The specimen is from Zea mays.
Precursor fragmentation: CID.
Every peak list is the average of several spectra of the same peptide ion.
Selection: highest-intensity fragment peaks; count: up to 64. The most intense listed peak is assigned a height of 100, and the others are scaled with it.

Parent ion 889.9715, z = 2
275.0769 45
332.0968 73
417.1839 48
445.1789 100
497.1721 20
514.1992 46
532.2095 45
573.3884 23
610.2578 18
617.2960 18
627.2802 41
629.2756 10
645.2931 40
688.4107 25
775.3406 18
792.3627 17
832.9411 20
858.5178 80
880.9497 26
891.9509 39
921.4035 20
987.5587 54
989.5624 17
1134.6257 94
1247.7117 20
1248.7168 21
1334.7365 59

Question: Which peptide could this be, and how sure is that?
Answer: NC[+57.0215]GISIFEGLDSLLLK
ID confidence: 99%

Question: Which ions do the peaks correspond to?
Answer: y5 = 573.3884, y6 +D = 688.4107, y8 +GL = 858.5178, y9 +E = 987.5587, y10 +F = 1134.6257, y11 +I = 1247.7117, y12 +S = 1334.7365, y15^2+ +C[+57.0215]GI = 832.9411, b2 +NC[+57.0215] = 275.0769, b3 +G = 332.0968, b4 +I = 445.1789, b5 +S = 532.2095, b6 +I = 645.2931, b7 +F = 792.3627, b8 +E = 921.4035, b5-H2O = 514.1992, b6-H2O = 627.2802, b7-NH3 = 775.3406, a4 = 417.1839, a6 = 617.2960, p-H2O^2+ = 880.9497, y11 isotope = 1248.7168

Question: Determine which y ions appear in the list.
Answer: y5, y6, y8, y9, y10, y11, y12 and y15.

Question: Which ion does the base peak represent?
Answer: m/z 445.1789 represents b4, namely the first 4 residues (NCGI), charge 1+.

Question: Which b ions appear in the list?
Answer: b2, b3, b4, b5, b6, b7 and b8.